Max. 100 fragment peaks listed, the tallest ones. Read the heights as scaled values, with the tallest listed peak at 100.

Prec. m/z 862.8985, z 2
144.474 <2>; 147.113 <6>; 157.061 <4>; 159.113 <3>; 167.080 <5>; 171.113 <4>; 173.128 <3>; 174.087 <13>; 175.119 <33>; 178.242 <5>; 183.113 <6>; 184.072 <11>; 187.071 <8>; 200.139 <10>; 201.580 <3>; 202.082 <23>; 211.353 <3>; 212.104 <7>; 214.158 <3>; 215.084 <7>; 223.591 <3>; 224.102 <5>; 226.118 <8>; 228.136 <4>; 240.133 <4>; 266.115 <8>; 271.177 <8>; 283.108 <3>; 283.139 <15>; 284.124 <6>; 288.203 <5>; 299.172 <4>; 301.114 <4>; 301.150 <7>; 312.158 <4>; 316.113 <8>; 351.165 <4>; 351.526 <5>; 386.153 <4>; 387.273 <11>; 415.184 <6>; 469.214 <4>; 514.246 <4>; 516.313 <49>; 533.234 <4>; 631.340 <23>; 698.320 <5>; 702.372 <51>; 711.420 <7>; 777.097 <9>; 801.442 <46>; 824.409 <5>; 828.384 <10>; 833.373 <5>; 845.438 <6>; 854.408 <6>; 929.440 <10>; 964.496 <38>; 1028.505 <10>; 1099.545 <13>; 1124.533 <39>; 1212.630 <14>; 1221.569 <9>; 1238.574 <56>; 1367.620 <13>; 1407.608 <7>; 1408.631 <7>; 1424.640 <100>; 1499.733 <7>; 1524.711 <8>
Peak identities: 175.119 is y1; 288.203 is y2; 387.273 is y3; 516.313 is y4; 631.340 is y5; 702.372 is y6; 801.442 is y7; 964.496 is y8; 1124.533 is y9; 1238.574 is y10; 1367.620 is y11; 1424.640 is y12; 202.082 is b2; 301.150 is b3; 271.177 is y2-NH3; 1221.569 is y10-NH3; 1407.608 is y12-NH3; 184.072 is b2-H2O; 283.139 is b3-H2O; 284.124 is b3-NH3; 174.087 is a2; 171.113 is VA internal; 187.071 is GE internal; 301.114 is GEN internal; 316.113 is ADE internal; 415.184 is VADE internal
Candidate sequences:
1) NSVGENC(+57.02)YVADEVIR (99%)
Formula: C71H113N21O27S
Calculated monoisotopic mass: 1723.7835 Da
Share of listed intensity explained: 70%
Bonds covered: 13 of 14
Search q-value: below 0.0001
Source protein: Cytosol aminopeptidase domain-containing protein (g.35116, A0A1B6EW45)
Neutral mass: 1723.782 Da
Residues whose order the peaks leave open: N1-S2

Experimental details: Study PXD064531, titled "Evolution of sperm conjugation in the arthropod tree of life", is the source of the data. Recorded for this sample: organism: Cuerna striata; material: spermatostyles (pooled from several males); extract: SDS-PAGE gel slice, in-gel tryptic digest; fraction: gel slice 3. The digest was prepared with trypsin. MS/MS acquired on Orbitrap Fusion Lumos.